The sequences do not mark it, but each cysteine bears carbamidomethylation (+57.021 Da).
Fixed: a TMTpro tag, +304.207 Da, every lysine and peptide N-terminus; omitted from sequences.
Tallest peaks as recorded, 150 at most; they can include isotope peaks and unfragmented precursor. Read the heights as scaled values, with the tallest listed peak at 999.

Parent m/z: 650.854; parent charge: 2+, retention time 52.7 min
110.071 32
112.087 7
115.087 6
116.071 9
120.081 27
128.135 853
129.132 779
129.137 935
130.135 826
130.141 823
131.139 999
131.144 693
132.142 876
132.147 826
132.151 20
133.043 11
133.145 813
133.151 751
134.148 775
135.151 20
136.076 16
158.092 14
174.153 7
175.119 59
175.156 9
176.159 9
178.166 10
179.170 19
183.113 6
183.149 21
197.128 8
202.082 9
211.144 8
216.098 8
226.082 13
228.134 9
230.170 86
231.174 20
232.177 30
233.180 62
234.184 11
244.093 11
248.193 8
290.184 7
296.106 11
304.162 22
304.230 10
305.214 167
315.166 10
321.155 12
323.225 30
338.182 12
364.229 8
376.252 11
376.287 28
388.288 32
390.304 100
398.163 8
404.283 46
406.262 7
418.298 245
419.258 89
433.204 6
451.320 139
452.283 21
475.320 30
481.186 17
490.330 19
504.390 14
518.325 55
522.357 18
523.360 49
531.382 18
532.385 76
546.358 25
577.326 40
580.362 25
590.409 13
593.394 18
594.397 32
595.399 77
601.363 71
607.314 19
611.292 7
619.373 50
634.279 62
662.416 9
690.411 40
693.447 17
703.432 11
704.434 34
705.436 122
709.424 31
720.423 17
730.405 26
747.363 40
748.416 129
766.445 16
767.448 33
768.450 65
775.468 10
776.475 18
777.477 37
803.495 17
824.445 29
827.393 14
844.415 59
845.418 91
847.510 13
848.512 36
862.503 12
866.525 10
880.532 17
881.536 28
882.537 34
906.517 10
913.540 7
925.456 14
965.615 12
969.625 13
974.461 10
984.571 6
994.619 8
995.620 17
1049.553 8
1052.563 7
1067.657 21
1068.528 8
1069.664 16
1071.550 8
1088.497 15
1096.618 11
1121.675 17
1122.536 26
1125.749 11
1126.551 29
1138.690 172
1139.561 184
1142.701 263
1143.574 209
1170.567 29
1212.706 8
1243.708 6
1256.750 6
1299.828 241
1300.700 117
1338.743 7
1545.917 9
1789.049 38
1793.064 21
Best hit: ASNLLCYR 90%
Monoisotopic mass: 1299.6930 Da; Backbone bonds with an ion: 6 of 7; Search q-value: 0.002; Protein match: Adhesion G-protein coupled receptor G1 (Adgrg1, Q8K3V3); Position in protein: 116-123; Order not shown by the fragments: S2-N3
Ion assignments: 112.087 imm. R-NH3, 128.135 reporter ion, 129.132 reporter ion, 129.137 reporter ion, 130.135 reporter ion, 130.141 reporter ion, 131.139 reporter ion, 131.144 reporter ion, 132.142 reporter ion, 132.147 reporter ion, 132.151 reporter ion, 133.043 imm. C(cam), 133.145 reporter ion, 133.151 reporter ion, 134.148 reporter ion, 135.151 reporter ion, 136.076 imm. Y, 158.092 y1-NH3, 175.119 y1, 305.214 cleaved tag, 321.155 y2-NH3, 338.182 y2, 376.252 b1, 481.186 y3-NH3, 577.326 b3, 611.292 y4, 662.416 a4, 690.411 b4, 803.495 b5, 925.456 y7, 1300.700 precursor

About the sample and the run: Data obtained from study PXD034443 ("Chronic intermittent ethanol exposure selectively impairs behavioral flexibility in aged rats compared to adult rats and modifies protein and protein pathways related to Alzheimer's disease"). Organism(s): Rattus norvegicus. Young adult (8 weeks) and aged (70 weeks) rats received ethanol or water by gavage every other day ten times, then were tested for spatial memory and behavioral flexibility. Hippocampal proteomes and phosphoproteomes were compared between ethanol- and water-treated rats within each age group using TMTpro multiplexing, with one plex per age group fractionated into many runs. Recorded for this sample: material: hippocampus; time: aged (70 weeks old at start); tmt mix: ethanol gavage and water gavage rats; fraction: 10. Digest: trypsin. MS used: Q Exactive HF.